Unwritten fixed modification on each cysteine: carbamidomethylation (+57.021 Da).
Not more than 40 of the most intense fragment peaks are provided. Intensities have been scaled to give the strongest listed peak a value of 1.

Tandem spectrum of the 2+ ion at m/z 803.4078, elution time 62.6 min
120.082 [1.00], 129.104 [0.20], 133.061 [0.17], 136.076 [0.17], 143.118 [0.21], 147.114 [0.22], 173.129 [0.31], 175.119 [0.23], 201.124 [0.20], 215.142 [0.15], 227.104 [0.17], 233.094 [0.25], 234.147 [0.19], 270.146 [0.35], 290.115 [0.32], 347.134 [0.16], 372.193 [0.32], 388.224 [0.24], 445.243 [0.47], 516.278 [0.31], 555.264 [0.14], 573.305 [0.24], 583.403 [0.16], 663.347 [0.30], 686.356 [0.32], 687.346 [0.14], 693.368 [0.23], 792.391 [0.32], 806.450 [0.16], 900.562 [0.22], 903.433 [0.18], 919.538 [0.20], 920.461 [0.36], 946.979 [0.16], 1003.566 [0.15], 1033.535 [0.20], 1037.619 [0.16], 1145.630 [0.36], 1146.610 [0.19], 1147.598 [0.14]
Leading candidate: [+27.9949]-FGGGNPELLTQMVSK
Est. probability: 85%
Lower-ranked matches: another sequence or form (15%)
Modifications: formylation on the N-terminus | From protein: Trifunctional enzyme subunit alpha, mitochondrial (HADHA, P40939) | Location: 611-625 | Neutral mass: 1604.801 Da | Order not fixed by the main ion series: F1-G2, P6-E7, T10-V13
What each peak is:
y1	147.11
y2	234.15
y6	693.37
y7	806.45
y8	919.54
y10	1145.63
b2	233.09
b3	290.12
b4	347.13
y1-18	129.10
y9-17^2	516.28
imm(F)	120.08

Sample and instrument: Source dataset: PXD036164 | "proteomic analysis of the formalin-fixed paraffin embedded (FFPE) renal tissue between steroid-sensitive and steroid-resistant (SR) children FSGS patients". This one is from Homo sapiens. The proteins were cleaved with trypsin. MS/MS on Q Exactive HF, fragmentation by HCD.